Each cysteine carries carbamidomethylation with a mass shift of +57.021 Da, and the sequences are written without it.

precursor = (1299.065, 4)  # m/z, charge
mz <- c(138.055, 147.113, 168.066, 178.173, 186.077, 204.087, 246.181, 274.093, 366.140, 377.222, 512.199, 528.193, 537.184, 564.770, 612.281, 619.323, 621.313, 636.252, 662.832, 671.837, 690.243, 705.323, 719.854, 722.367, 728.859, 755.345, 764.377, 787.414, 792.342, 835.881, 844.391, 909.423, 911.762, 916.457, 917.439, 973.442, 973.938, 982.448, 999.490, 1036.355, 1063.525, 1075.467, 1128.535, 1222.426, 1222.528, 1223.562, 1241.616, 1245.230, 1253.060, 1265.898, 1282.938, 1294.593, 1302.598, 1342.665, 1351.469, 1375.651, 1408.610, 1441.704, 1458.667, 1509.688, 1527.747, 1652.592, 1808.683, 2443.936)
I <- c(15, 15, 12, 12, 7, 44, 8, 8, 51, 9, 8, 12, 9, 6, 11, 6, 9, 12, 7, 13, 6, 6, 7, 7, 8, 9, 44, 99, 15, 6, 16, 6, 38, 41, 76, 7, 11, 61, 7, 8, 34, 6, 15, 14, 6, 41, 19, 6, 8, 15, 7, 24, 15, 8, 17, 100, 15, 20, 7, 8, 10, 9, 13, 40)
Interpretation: not identified

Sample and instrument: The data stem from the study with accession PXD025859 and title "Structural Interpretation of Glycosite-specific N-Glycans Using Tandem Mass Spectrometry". Recorded for this sample: organism: Mus musculus; material: brain; treatment: hexosaminidase. The digestion used trypsin. Recorded with HCD fragmentation (instrument: Orbitrap Fusion Lumos).